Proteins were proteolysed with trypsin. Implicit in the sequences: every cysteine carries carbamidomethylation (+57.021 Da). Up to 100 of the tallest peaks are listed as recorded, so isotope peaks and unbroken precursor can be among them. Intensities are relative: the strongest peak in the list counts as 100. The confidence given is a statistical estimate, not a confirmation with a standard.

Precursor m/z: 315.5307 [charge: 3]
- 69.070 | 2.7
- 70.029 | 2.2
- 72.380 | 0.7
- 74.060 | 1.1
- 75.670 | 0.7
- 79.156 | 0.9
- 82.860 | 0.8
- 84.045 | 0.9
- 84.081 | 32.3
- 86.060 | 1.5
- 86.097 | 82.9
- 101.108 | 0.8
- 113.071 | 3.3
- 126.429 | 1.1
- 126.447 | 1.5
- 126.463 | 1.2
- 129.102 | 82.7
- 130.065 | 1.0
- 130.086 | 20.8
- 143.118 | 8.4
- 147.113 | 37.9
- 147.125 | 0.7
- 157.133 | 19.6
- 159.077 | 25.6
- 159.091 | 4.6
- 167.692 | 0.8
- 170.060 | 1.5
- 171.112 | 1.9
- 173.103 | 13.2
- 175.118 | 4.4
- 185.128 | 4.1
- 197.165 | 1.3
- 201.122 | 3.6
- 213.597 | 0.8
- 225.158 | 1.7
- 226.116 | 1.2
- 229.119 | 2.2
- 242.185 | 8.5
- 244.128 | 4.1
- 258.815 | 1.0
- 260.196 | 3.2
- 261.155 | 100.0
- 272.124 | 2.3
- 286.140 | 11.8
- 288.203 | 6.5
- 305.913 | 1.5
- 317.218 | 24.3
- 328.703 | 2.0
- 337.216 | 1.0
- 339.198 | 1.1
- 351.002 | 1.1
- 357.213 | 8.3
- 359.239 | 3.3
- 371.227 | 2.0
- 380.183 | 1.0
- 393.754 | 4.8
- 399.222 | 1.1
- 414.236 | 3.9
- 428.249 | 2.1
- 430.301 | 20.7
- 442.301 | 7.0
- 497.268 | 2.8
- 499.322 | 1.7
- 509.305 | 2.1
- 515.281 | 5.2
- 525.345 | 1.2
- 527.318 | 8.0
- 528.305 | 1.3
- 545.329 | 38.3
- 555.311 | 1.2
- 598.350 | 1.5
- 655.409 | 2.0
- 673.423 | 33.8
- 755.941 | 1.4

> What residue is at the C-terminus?
K = lysine.

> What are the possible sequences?
1. SALKDIGIK	99%

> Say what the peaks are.
147.113 = y1+ +K; 74.060 = y1++; 260.196 = y2+ +I; 317.218 = y3+ +G; 430.301 = y4+ +I; 545.329 = y5+ +D; 673.423 = y6+ +K; 337.216 = y6++; 393.754 = y7++ +L; 159.077 = b2+ +SA; 515.281 = b5+ +LKD; 129.102 = y1-H2O+; 130.086 = y1-NH3+; 242.185 = y2-H2O+; 527.318 = y5-H2O+; 528.305 = y5-NH3+; 655.409 = y6-H2O+; 328.703 = y6-NH3++; 497.268 = b5-H2O+; 143.118 = internal IG-CO; 157.133 = internal AL-CO; 171.112 = internal IG; 185.128 = internal AL; 201.122 = internal DI-CO; 229.119 = internal DI; 244.128 = internal KD; 286.140 = internal DIG; 357.213 = internal LKD; 399.222 = internal DIGI; 414.236 = internal KDIG; 428.249 = internal ALKD; 84.081 = imm(K-NH3); 86.097 = imm(L/I); 101.108 = imm(K)

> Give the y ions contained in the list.
y1, y2, y3, y4, y5, y6 and y7.